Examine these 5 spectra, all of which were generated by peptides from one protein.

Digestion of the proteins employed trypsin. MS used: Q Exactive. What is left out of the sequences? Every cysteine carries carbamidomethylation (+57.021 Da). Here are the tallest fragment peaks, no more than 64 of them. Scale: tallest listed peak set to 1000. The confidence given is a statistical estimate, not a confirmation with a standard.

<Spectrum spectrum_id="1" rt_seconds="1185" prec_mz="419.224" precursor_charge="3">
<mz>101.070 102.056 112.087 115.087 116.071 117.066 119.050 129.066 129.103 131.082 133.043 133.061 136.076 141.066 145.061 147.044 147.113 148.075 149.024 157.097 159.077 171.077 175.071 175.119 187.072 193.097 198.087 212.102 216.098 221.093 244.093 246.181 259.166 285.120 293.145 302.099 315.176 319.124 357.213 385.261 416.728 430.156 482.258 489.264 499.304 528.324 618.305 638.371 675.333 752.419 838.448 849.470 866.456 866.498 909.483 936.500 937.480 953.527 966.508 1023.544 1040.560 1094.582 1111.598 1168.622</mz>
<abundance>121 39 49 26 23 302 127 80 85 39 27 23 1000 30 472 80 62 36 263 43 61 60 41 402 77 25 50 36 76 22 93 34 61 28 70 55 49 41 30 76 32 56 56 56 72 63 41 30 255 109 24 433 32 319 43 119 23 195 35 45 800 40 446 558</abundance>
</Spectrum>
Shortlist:
1) SGASSPNRNPLR	confident
Assigned peaks: 175.12 y1, 499.30 y4, 866.50 y7, 953.53 y8, 1040.56 y9, 1111.60 y10, 1168.62 y11, 145.06 b2, 216.10 b3, 638.37 y5-NH3, 752.42 y6-NH3, 849.47 y7-NH3, 936.50 y8-NH3, 1023.54 y9-NH3, 198.09 b3-H2O, 285.12 b4-H2O, 117.07 a2, 101.07 internal GA-CO, 129.07 internal GA, 131.08 internal AS-CO, 141.07 internal AS-H2O, 159.08 internal AS, 175.07 internal SS, 212.10 internal PN, 112.09 R-NH3 immonium

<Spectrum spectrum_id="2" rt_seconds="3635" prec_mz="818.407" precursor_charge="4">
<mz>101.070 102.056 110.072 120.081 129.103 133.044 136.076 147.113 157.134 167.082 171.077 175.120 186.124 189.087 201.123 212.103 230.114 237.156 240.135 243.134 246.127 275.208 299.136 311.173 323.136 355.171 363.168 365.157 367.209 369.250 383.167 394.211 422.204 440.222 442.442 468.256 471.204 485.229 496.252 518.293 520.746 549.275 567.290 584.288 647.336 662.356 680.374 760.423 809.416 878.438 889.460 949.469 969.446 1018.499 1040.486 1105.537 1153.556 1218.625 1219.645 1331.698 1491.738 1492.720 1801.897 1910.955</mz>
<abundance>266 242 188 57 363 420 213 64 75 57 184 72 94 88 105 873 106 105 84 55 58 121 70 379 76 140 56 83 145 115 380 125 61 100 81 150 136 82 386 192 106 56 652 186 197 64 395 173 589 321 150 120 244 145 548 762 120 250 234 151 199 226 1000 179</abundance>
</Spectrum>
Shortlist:
1) SASHIALECALSTQPNVCLISEEIENEKK	confident
Assigned peaks: 147.11 y1, 275.21 y2, 518.29 y4, 647.34 y5, 760.42 y6, 889.46 y7, 1018.50 y8, 1105.54 y9, 1218.63 y10, 1331.70 y11, 1491.74 y12, 1801.90 y15, 383.17 b4, 496.25 b5, 567.29 b6, 680.37 b7, 809.42 b8, 969.45 b9, 485.23 b9 2+, 1040.49 b10, 520.75 b10 2+, 129.10 y1-H2O, 365.16 b4-H2O, 549.28 b6-H2O, 662.36 b7-H2O, 355.17 a4, 468.26 a5, 171.08 internal ST-H2O, 189.09 internal ST, 201.12 internal LS, 212.10 internal PN, 230.11 internal TQ, 243.13 internal LE, 311.17 internal PNV, 471.20 internal PNVC, 584.29 internal PNVCL, 101.07 Q immonium, 102.06 E immonium, 110.07 H immonium, 133.04 C(cam) immonium

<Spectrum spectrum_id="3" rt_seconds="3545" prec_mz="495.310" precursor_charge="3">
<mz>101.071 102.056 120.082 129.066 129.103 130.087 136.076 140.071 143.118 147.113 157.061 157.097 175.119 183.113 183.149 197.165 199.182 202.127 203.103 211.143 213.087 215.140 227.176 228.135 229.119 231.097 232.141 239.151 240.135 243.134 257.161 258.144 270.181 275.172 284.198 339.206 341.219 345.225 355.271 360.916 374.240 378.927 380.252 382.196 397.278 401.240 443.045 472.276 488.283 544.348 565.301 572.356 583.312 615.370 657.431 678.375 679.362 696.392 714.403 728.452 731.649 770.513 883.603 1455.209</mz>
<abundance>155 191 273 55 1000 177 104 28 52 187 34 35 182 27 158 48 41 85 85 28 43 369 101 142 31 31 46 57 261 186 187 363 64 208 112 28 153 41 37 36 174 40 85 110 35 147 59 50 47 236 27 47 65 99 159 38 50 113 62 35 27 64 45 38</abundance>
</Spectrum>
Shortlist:
1) IETEKLLLGLVQK	confident
Assigned peaks: 147.11 y1, 275.17 y2, 374.24 y3, 544.35 y5, 657.43 y6, 770.51 y7, 883.60 y8, 243.13 b2, 714.40 b6, 129.10 y1-H2O, 130.09 y1-NH3, 257.16 y2-H2O, 258.14 y2-NH3, 583.31 b5-H2O, 696.39 b6-H2O, 215.14 a2, 270.18 internal GLV, 284.20 internal LLG, 341.22 internal LVQ, 355.27 internal KLL, 472.28 internal TEKL, 101.07 Q immonium, 102.06 E immonium

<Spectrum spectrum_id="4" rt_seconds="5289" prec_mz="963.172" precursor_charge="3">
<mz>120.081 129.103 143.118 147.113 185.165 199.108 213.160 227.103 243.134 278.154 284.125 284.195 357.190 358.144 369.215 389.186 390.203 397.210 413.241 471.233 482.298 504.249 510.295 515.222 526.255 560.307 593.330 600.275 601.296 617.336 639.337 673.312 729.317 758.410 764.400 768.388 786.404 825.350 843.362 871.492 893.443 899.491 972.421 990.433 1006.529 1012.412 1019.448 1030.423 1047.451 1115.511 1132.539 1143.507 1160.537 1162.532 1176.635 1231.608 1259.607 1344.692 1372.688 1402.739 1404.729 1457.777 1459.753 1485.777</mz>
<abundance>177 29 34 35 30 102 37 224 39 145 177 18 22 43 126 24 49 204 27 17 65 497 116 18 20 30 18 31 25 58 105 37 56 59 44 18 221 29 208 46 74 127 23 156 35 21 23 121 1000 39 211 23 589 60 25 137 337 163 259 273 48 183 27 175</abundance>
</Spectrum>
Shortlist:
1) RAENEENFGIVLIPEGLIEFIPEMK	confident
Assigned peaks: 147.11 y1, 278.15 y2, 504.25 y4, 617.34 y5, 764.40 y6, 893.44 y7, 1006.53 y8, 560.31 y9 2+, 1176.64 y10, 1402.74 y12, 758.41 y13 2+, 357.19 b3, 471.23 b4, 600.28 b5, 729.32 b6, 843.36 b7, 990.43 b8, 1047.45 b9, 1160.54 b10, 1259.61 b11, 1372.69 b12, 1485.78 b13, 129.10 y1-H2O, 389.19 y3-H2O, 825.35 b7-H2O, 972.42 b8-H2O, 1030.42 b9-NH3, 515.22 b9-H2O 2+, 1143.51 b10-NH3, 1132.54 a10, 1231.61 a11, 1344.69 a12, 1457.78 a13, 185.17 internal IV-CO, 199.11 internal PE-CO, 213.16 internal IV, 227.10 internal PE, 243.13 internal IE, 284.13 internal PEG, 358.14 internal PEM, 390.20 internal IEF, 397.21 internal IPEG, 413.24 internal EGLI, 510.30 internal PEGLI, 639.34 internal PEGLIE, 120.08 F immonium

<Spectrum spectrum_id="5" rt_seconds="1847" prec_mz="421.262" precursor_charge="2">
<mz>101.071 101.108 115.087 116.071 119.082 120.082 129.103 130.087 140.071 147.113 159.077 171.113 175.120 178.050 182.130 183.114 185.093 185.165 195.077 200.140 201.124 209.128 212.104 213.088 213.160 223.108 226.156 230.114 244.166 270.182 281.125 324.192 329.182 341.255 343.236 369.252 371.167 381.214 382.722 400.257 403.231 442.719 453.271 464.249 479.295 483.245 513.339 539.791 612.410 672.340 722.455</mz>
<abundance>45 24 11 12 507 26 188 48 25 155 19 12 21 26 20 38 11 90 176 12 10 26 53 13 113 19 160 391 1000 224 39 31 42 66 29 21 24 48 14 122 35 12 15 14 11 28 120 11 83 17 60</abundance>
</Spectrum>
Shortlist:
1) TQVIGVPK	confident
Assigned peaks: 147.11 y1, 244.17 y2, 343.24 y3, 400.26 y4, 513.34 y5, 612.41 y6, 230.11 b2, 329.18 b3, 129.10 y1-H2O, 130.09 y1-NH3, 226.16 y2-H2O, 212.10 b2-H2O, 213.09 b2-NH3, 171.11 internal IG, 185.17 internal VI-CO, 213.16 internal VI, 270.18 internal VIG, 369.25 internal VIGV, 101.07 Q immonium, 101.11 K immonium

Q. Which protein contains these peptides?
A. Pyrophosphate--fructose 6-phosphate 1-phosphotransferase (pfp, A0A0B7GS32, Treponema phagedenis).

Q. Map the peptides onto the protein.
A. SGASSPNRNPLR (62-73), TQVIGVPK (195-202), SASHIALECALSTQPNVCLISEEIENEKK (253-281), RAENEENFGIVLIPEGLIEFIPEMK (297-321), IETEKLLLGLVQK (389-401).

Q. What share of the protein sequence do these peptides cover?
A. Coverage by residue: 87 of 555 (16%).